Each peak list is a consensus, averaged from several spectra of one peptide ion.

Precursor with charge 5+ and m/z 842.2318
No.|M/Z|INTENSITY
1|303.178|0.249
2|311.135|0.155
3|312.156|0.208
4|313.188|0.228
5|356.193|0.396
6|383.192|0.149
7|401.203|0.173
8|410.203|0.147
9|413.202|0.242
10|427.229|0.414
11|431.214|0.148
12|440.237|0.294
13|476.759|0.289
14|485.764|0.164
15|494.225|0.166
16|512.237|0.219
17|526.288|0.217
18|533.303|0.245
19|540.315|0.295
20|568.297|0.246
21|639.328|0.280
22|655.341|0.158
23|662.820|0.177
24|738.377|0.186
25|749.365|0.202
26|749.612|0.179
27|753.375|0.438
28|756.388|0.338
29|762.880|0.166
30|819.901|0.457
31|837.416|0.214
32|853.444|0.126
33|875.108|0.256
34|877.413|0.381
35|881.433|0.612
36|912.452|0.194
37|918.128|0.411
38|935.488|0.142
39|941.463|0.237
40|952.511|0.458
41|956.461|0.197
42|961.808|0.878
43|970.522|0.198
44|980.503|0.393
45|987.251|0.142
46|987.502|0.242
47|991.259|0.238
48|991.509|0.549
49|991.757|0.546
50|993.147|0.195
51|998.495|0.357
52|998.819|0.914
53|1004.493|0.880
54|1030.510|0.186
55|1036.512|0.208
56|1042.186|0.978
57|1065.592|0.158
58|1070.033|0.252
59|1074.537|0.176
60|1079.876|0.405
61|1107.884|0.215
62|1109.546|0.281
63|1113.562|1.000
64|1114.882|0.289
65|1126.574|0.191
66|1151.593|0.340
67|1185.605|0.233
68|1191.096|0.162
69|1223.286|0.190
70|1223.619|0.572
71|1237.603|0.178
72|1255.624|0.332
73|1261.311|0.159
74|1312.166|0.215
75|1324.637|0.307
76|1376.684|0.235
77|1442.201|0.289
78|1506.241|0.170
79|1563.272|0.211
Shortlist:
- VQQAIDTITLLQMEIEELKEKN[Deamidated]NSLSQEVQNAQHQR, probability 0.75
- VQQAIDTITLLQMEIEELKEKNN[Deamidated]SLSQEVQNAQHQR, probability 0.20
Positional isomers that this scan does not fully resolve.
From protein: Cell division protein ZapB (zapB, P0AF36); Location: 15-50; Organism: Escherichia coli
Peaks accounted for (top candidate): y2+ 303.178, y3+ 440.237, y4+ 568.297, y5+ 639.328, y6+ 753.375, y7+ 881.433, y8+ 980.503, y9+ 1109.546, y10+ 1237.603, y10+++ 413.202, y11+ 1324.637, y11++ 662.820, y13++ 762.880, y14++ 819.901, y15++ 877.413, y16++ 941.463, y18++ 1070.033, y19++ 1126.574, y20++ 1191.096, y21++ 1255.624, y21+++ 837.416, y22++ 1312.166, y22+++ 875.108, y23++ 1376.684, y23+++ 918.128, y25++ 1506.241, y25+++ 1004.493, y26+++ 1042.186, y27+++ 1079.876, y28+++ 1113.562, y31+++ 1223.286, b3+ 356.193, b4+ 427.229, b5+ 540.315, b6+ 655.341, b7+ 756.388, b9+ 970.522, b4-NH3+ 410.203, b7-H2O+ 738.377, b9-H2O+ 952.511, b10-H2O+ 1065.592, QAI internal 313.188, AIDT internal 401.203, DTIT internal 431.214, y31+++ iso1 1223.619

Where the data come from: organism=Escherichia coli. Ion dissociation was performed by HCD.